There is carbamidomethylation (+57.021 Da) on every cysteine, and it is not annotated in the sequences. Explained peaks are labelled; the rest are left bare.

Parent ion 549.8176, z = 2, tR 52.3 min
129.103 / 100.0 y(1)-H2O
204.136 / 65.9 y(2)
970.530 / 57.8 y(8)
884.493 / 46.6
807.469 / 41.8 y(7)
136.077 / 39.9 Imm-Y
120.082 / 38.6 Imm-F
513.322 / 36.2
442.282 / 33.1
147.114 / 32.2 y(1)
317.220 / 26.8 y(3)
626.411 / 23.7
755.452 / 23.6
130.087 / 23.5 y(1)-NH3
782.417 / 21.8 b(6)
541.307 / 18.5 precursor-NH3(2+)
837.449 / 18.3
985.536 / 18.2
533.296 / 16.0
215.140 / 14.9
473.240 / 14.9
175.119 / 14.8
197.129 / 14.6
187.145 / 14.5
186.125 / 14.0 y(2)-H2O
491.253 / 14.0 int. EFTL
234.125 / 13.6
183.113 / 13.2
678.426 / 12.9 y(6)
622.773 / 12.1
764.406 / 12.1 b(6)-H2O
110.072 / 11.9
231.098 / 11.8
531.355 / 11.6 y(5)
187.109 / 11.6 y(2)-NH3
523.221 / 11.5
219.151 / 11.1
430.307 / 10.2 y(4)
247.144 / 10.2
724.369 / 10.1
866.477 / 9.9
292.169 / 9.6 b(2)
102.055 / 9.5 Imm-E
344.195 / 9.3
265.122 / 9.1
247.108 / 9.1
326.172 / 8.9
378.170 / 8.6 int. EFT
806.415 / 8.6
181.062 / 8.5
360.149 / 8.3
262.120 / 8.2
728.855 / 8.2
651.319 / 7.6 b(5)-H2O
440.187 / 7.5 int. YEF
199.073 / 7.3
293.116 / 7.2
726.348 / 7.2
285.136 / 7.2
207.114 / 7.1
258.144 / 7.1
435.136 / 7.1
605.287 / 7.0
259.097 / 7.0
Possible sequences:
1. KYEFTLIGK (confidence 99%)
Elemental formula: C53H83N11O14
Share of listed intensity explained: 52%
Observed mass: 1097.621 Da
Order not fixed by the main ion series: none

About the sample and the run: The protease here was trypsin. Mass spectrometer Orbitrap Fusion Lumos, fragmentation HCD.